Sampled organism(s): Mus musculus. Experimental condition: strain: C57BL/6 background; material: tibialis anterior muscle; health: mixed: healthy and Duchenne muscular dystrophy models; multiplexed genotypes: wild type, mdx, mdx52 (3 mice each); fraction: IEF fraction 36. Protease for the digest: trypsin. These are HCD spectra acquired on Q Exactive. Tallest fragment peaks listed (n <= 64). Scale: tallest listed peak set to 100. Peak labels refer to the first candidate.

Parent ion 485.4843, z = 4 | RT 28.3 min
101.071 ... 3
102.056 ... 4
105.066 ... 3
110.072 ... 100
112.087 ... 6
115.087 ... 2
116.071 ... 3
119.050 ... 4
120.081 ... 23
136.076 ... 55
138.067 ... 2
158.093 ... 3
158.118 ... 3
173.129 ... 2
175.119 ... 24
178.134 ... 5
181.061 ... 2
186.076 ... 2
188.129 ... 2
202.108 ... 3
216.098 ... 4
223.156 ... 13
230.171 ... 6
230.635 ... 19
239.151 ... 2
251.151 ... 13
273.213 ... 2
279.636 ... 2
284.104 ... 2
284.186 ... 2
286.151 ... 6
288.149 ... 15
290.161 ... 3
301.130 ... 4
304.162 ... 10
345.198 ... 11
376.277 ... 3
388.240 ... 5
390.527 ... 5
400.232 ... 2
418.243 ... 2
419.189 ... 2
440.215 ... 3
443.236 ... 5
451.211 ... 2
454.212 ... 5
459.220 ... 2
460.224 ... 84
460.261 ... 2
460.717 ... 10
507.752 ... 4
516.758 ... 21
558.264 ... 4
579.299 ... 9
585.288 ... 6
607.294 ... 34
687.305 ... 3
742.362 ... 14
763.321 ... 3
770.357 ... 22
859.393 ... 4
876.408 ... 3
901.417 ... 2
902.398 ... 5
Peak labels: Q immonium at 101.071 | E immonium at 102.056 | H immonium at 110.072 | R-NH3 immonium at 112.087 | F immonium at 120.081 | Y immonium at 136.076 | y1-NH3 at 158.093 | y1 at 175.119 | internal SQ at 216.098 | internal HL-CO at 223.156 | intact tag at 230.171 | y3²⁺ at 230.635 | internal HL at 251.151 | y4-NH3²⁺ at 279.636 | y2-H2O at 286.151 | y4²⁺ at 288.149 | internal YH at 301.130 | y2 at 304.162 | b1 at 345.198 | y9³⁺ at 390.527 | y3-NH3 at 443.236 | y7-H2O²⁺ at 451.211 | b5²⁺ at 454.212 | b2 at 460.224 | y3 at 460.261 | y8-H2O²⁺ at 507.752 | y8²⁺ at 516.758 | y4-NH3 at 558.264 | a3 at 579.299 | y9²⁺ at 585.288 | b3 at 607.294 | y5-NH3 at 687.305 | a4 at 742.362 | b4 at 770.357 | y7-H2O at 901.417 | y7-NH3 at 902.398
Putative peptide: (tmt)-DDFYHLSQEDRER
Match probability: 0.99
Molecular formula: C80[13C]4H124N23[15N]O29; Theoretical neutral mass: 1937.9071 Da; Cleavages seen: 9 of 12; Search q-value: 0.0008; Protein match: Vezatin (Vezt, Q3ZK22); Position in protein: 559-571; Protein's organism: Mus musculus